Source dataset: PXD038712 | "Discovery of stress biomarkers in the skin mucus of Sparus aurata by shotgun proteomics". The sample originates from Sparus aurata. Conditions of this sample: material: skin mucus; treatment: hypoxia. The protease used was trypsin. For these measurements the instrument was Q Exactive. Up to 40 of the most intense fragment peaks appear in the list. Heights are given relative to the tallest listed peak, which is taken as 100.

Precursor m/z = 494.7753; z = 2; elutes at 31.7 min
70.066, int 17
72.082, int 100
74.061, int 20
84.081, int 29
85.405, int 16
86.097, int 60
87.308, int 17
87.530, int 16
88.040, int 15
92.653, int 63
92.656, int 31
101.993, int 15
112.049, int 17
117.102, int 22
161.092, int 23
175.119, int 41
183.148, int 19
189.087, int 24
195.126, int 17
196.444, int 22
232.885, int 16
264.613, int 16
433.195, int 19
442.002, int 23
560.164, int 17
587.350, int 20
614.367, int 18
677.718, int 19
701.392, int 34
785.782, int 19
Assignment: TSVNAELVR
Posterior probability: 0.98
Modifications: none | Formula: C41H73N13O15 | Theoretical neutral mass: 987.5349 Da | Matched intensity: 41% | Cleavages seen: 4 of 8 | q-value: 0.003 | Source protein: Ubiquitin-like modifier-activating enzyme 6 (UBA6, A0A671UDF8) | Protein's organism: Sparus aurata | Order not shown by the fragments: T1-S2, A5-V8
What each peak is:
70.066, int 17 ?
72.082, int 100 immonium V
74.061, int 20 a1
84.081, int 29 ?
85.405, int 16 ?
86.097, int 60 immonium L/I
87.308, int 17 ?
87.530, int 16 ?
88.040, int 15 ?
92.653, int 63 ?
92.656, int 31 ?
101.993, int 15 ?
112.049, int 17 ?
117.102, int 22 ?
161.092, int 23 a2
175.119, int 41 y1
183.148, int 19 ?
189.087, int 24 b2
195.126, int 17 ?
196.444, int 22 ?
232.885, int 16 ?
264.613, int 16 ?
433.195, int 19 ?
442.002, int 23 ?
560.164, int 17 ?
587.350, int 20 y5
614.367, int 18 ?
677.718, int 19 ?
701.392, int 34 y6
785.782, int 19 ?